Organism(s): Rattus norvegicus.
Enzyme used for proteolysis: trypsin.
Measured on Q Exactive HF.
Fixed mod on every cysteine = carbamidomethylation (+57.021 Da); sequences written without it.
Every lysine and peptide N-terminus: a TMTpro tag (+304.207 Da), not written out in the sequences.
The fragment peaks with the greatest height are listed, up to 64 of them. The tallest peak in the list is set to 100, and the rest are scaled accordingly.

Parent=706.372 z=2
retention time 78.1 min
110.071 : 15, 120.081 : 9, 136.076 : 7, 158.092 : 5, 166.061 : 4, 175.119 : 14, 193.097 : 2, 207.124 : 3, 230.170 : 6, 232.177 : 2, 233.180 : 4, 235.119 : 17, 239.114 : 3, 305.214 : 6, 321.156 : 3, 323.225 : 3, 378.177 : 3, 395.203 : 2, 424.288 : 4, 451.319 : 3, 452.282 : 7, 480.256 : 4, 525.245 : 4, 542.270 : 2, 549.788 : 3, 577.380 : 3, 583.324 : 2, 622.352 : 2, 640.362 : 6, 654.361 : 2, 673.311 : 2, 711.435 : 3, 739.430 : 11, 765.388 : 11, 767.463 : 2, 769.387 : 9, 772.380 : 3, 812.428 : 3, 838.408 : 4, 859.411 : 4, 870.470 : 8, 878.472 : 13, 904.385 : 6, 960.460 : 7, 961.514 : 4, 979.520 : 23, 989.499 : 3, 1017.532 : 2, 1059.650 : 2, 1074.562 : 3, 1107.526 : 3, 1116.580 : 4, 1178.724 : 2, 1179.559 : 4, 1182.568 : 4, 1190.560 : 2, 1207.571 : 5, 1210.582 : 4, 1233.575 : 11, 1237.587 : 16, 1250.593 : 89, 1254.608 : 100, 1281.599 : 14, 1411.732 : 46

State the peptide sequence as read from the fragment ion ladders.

The neutral mass of the precursor (m/z 706.372, 2+) is 1410.729 Da.

Stepping through the y ions from the C-terminus, beginning from water plus a proton (19.018):
y1 175.119: +156.101 = R
y3 395.203: +220.084 = a gap that could be G + Y
y4 542.270: +147.067 = F
y5 673.311: +131.041 = M
y6 772.380: +99.069 = V
y7 859.411: +87.031 = S
y8 960.460: +101.049 = T
From the end of the y ladder to the whole peptide (MH+): 451.28 = F with the terminal +304.21

b ladder, read from the N-terminal end, beginning with a proton (1.007):
b1 452.282: +451.275 = F with the terminal +304.21
b3 640.362: +188.080 = a gap that could be G + M, or S + T
b4 739.430: +99.068 = V
b5 870.470: +131.040 = M
b6 1017.532: +147.062 = F
b7 1074.562: +57.030 = G
Gap between the last b ion and the whole peptide (MH+, less water): 319.16 = a gap that could be R + Y

b 1074.562 plus y 175.119 differs from the neutral mass plus two protons by 163.06 = Y

The matching sequence is FTSVMFGYR, which has a calculated mass of 1410.729 Da.

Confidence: 99%
Explained peaks: imm(F) at 120.081 | imm(Y) at 136.076 | y1-NH3 at 158.092 | y1 at 175.119 | intact tag at 305.214 | y2-NH3 at 321.156 | y3-NH3 at 378.177 | y3 at 395.203 | a1 at 424.288 | b1 at 452.282 | y4-NH3 at 525.245 | y4 at 542.270 | b3-H2O at 622.352 | b3 at 640.362 | y5 at 673.311 | a4 at 711.435 | b4 at 739.430 | y6 at 772.380 | y7 at 859.411 | b5 at 870.470 | y8 at 960.460 | b6 at 1017.532 | b7 at 1074.562 | p at 1411.732